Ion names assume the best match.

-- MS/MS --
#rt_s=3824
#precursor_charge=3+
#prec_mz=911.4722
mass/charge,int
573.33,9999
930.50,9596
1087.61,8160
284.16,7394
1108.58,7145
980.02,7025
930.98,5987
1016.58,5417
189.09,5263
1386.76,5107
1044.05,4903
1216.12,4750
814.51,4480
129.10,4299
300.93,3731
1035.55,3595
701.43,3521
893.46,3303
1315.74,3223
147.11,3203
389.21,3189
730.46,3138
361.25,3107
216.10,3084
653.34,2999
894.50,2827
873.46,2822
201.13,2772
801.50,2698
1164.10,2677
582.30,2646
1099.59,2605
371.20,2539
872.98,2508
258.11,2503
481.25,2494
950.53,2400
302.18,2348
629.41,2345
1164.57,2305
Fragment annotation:
m/z 573.33: y5
m/z 930.50: y17++
m/z 1087.61: y10
m/z 284.16: b3-H2O
m/z 1108.58: y20++
m/z 980.02: y18++
m/z 1016.58: y9
m/z 189.09: b2
m/z 1386.76: y13
m/z 1044.05: y19++
m/z 1216.12: y22++
m/z 814.51: y7
m/z 129.10: y1-H2O
m/z 1035.55: y19-NH3++
m/z 701.43: y6
m/z 1315.74: y12
m/z 147.11: y1
m/z 389.21: b4
m/z 361.25: y3
m/z 216.10: int(SQ)
m/z 873.46: b8
m/z 201.13: int(SL)
m/z 1164.10: y21-NH3++
m/z 1099.59: y20-H2O++
m/z 371.20: b4-H2O
m/z 872.98: y16++
m/z 258.11: int(QE)
m/z 302.18: b3
Call: TSLSQEQVDNMLADIASDIKPDTLK - almost certain
Chemical formula: C115H194N30O44S
Monoisotopic mass: 2731.3586 Da
Precursor mass error: +13.2 ppm
Matched intensity: 78%

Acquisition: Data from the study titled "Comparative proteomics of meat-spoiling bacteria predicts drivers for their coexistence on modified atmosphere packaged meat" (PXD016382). Recorded for this sample: material: bacterial cells; medium: meat simulation medium; time: exponential growth phase. Protease used: trypsin. Fragmentation: HCD; instrument: Q Exactive HF-X.